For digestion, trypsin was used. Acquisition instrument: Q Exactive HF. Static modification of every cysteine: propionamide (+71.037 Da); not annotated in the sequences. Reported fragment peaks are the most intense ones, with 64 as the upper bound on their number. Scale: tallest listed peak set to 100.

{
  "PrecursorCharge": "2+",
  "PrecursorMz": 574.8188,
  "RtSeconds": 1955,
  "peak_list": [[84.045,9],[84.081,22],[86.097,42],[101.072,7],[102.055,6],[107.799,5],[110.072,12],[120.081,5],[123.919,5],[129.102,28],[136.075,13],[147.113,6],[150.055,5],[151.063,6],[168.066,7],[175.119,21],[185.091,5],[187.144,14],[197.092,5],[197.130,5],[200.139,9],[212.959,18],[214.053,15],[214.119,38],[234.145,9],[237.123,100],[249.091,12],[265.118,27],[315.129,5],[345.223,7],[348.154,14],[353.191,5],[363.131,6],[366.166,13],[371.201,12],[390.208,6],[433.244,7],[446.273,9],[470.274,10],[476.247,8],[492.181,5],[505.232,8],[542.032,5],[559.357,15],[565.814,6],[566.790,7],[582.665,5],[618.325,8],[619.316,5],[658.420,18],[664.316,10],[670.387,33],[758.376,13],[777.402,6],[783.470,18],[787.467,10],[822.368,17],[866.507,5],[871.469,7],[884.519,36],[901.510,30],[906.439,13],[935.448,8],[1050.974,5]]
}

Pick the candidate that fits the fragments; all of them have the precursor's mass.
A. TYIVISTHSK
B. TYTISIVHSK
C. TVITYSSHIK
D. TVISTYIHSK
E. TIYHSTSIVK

Best fit: B
Totals of matched b and y ions: 5 for A, 9 for B, 1 for C, 3 for D and 1 for E.

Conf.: 0.99
Explained peaks:
* 84.081 = imm. K-NH3
* 86.097 = imm. L/I
* 110.072 = imm. H
* 129.102 = y1-H2O
* 136.075 = imm. Y
* 147.113 = y1
* 234.145 = y2
* 237.123 = a2
* 265.118 = b2
* 348.154 = b3-H2O
* 353.191 = y3-H2O
* 366.166 = b3
* 371.201 = y3
* 470.274 = y4
* 565.814 = precursor-H2O++
* 670.387 = y6
* 783.470 = y7
* 866.507 = y8-H2O
* 884.519 = y8